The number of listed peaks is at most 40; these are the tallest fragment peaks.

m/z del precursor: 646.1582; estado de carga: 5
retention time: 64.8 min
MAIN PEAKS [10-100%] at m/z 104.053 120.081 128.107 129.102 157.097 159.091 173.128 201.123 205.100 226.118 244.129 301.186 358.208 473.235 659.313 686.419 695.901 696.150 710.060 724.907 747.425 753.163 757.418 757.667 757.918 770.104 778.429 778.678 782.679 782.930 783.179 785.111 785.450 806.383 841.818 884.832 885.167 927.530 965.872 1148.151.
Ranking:
1. VTMDKEGLLLLSRPDRVTIGLLFWDGPGK	highly likely
Mods: none
Mass error: -1.2 ppm
Intensity explained: 57%
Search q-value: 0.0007
Organism: Bos taurus
Identified fragments: y3+ +PGK = 301.186, y4+ +G = 358.208, y5+ +D = 473.235, y6+ +W = 659.313, y7+ +F = 806.383, y20+++ = 747.425, y21+++ +L = 785.111, y23+++ +GL = 841.818, y24+++ +E = 884.832, y25+++ +K = 927.530, y26+++ +D = 965.872, b2+ +VT = 201.123, b21+++ = 770.104, y1-H2O+ = 129.102, a2+ = 173.128, DK internal = 244.129, immonium M = 104.053, immonium F = 120.081, immonium W = 159.091, y21+++ isotope = 785.450, y24+++ isotope = 885.167

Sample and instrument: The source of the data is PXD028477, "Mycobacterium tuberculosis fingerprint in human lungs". The study covers Homo sapiens and Mycobacterium tuberculosis H37Rv. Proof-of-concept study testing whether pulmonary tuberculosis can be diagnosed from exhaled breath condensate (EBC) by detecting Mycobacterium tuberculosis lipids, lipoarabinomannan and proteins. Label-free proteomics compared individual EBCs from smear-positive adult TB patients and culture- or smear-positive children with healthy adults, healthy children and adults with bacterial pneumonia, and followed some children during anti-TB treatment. The sample: material: exhaled breath condensate; extract: total protein, trypsin digest. The digesting enzyme was trypsin. Data acquired on Q Exactive HF-X.